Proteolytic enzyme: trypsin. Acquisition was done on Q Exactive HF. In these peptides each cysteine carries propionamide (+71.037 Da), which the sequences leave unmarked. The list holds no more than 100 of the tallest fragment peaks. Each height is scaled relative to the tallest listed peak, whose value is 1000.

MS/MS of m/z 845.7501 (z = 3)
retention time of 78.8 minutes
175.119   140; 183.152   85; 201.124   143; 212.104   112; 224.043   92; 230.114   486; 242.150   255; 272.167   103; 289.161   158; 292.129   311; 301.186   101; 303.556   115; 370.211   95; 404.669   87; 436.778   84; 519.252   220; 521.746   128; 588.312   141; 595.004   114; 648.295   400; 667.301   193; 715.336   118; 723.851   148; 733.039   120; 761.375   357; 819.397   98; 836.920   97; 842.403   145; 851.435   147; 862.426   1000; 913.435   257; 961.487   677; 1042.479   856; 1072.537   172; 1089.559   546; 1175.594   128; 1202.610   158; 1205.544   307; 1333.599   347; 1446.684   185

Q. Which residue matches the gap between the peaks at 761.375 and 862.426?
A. The separation is 101.051, consistent with threonine (T) at residue mass 101.048.

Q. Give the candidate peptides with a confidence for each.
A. ALDREEQAEYQLQVTLETENR, confident, 99%

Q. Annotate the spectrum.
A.
- 175.119: y1
- 289.161: y2
- 519.252: y4
- 648.295: y5
- 761.375: y6
- 862.426: y7
- 961.487: y8
- 1089.559: y9
- 842.403: b7
- 913.435: b8
- 1042.479: b9
- 521.746: b9++
- 1205.544: b10
- 1333.599: b11
- 667.301: b11++
- 1446.684: b12
- 723.851: b12++
- 1072.537: y9-NH3
- 715.336: b12-NH3++
- 201.124: internal-VT
- 242.150: internal-QL
- 292.129: internal-YQ
- 370.211: internal-QLQ